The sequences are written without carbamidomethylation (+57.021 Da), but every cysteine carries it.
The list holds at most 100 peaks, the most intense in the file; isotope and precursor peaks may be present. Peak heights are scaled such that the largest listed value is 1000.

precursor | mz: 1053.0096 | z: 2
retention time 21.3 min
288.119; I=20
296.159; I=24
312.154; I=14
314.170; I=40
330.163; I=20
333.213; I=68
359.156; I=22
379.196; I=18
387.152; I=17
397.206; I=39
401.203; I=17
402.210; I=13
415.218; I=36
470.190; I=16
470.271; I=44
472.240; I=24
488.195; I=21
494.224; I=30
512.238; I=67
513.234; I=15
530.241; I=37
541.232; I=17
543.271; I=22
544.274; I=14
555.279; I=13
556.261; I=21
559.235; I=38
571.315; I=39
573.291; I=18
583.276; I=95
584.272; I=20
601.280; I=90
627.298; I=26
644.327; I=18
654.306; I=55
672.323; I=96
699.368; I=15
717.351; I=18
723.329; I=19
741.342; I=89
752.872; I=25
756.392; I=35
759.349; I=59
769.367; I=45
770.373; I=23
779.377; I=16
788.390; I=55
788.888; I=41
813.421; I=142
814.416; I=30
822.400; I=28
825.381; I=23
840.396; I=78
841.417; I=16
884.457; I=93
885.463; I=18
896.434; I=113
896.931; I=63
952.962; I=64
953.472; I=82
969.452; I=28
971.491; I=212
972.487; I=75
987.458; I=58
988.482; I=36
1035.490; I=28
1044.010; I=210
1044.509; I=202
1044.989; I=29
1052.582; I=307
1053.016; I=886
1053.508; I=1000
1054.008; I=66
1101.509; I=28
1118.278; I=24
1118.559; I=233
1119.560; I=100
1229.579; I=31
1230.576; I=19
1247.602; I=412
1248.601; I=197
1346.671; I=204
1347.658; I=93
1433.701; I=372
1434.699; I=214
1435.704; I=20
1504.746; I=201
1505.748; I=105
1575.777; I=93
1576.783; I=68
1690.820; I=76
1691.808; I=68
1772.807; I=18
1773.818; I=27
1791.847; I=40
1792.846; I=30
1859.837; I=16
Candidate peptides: {"EALTDAASVEFSAGGQTHSVK": 0.99}
Mods: none | Theoretical neutral mass: 2104.0073 Da | Intensity explained: 74% | Bonds covered: 19 of 20 | Taxon: Myxococcus xanthus | Observed mass: 2104.005 Da
Fragment assignments: 333.21: y3 | 470.27: y4 | 571.32: y5 | 699.37: y6 | 756.39: y7 | 813.42: y8 | 884.46: y9 | 971.49: y10 | 1118.56: y11 | 1247.60: y12 | 1346.67: y13 | 1433.70: y14 | 717.35: y14²⁺ | 1504.75: y15 | 752.87: y15²⁺ | 1575.78: y16 | 788.39: y16²⁺ | 1690.82: y17 | 1791.85: y18 | 896.43: y18²⁺ | 952.96: y19²⁺ | 988.48: y20²⁺ | 314.17: b3 | 415.22: b4 | 530.24: b5 | 601.28: b6 | 672.32: b7 | 759.35: b8 | 987.46: b10 | 1772.81: b18 | 1859.84: b19 | 953.47: y10-H2O | 1229.58: y12-H2O | 779.38: y16-H2O²⁺ | 1773.82: y18-H2O | 296.16: b3-H2O | 397.21: b4-H2O | 512.24: b5-H2O | 583.28: b6-H2O | 654.31: b7-H2O | 741.34: b8-H2O | 840.40: b9-H2O | 969.45: b10-H2O | 644.33: a7 | 1044.01: precursor-H2O²⁺ | 1053.02: precursor²⁺ | 288.12: internal TDA | 312.15: internal LTD-H2O | 330.16: internal LTD | 359.16: internal TDAA | 401.20: internal ALTD | 788.89: y16²⁺ 13C | 885.46: y9 13C | 896.93: y18²⁺ 13C | 972.49: y10 13C | 1044.51: precursor-H2O²⁺ 13C | 1119.56: y11 13C | 1230.58: y12-H2O 13C | 1248.60: y12 13C | 1434.70: y14 13C | 1435.70: y14 13C2 | 1505.75: y15 13C | 1576.78: y16 13C | 1792.85: y18 13C

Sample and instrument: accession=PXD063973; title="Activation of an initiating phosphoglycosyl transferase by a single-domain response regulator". organism=Myxococcus xanthus DK 1622. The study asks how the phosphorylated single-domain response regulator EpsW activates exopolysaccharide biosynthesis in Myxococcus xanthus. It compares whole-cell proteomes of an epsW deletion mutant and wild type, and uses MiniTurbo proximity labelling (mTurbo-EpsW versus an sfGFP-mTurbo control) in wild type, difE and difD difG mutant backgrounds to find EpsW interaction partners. Conditions of this sample: strain: DK1622 background; material: cells. Proteins were cut into peptides with trypsin. Recorded with HCD fragmentation (instrument: Orbitrap Exploris 480).